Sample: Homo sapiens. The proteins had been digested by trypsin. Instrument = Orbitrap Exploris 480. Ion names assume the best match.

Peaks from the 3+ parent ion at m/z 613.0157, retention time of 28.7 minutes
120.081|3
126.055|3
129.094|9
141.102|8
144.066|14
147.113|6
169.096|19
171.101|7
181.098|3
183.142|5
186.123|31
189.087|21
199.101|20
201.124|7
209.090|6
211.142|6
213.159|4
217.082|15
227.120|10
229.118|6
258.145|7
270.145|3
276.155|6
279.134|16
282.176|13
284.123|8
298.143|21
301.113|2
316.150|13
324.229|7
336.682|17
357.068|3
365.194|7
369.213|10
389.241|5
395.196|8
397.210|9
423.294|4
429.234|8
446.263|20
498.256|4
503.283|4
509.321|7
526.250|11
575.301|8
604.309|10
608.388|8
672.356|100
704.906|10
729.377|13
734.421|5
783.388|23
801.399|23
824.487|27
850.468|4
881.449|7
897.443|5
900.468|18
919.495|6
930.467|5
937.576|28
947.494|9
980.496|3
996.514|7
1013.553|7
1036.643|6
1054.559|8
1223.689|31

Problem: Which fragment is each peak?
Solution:
- y1, 147.113
- y2, 276.155
- y3, 389.241
- y4, 446.263
- y5, 575.301
- y6, 672.356
- y6++, 336.682
- y7, 801.399
- y8, 900.468
- y9, 1013.553
- y11, 1223.689
- y12++, 704.906
- b2, 217.082
- b3, 316.150
- b4, 429.234
- b7, 824.487
- b8, 937.576
- b9, 1036.643
- y2-H2O, 258.145
- y7-H2O, 783.388
- b3-H2O, 298.143
- a2, 189.087
- int. TV, 201.124
- int. PL, 211.142
- int. VI, 213.159
- int. VE, 229.118
- int. PEG, 284.123
- int. PLL, 324.229
- int. PEGL, 397.210
- int. PLLV, 423.294
- int. PEGLE, 526.250

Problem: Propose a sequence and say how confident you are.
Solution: DTVIK[Carbamidomethyl]PLLVEPEGLEK
Posterior probability: 0.90

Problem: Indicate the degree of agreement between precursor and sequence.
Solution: The error is +0.5 ppm relative to the theoretical m/z of 613.0154.

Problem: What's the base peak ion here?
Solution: Ion: y6. m/z: 672.356. Corresponds to the last 6 residues (PEGLEK), charge 1+.

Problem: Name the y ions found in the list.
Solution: y1, y2, y3, y4, y5, y6, y7, y8, y9, y11 and y12.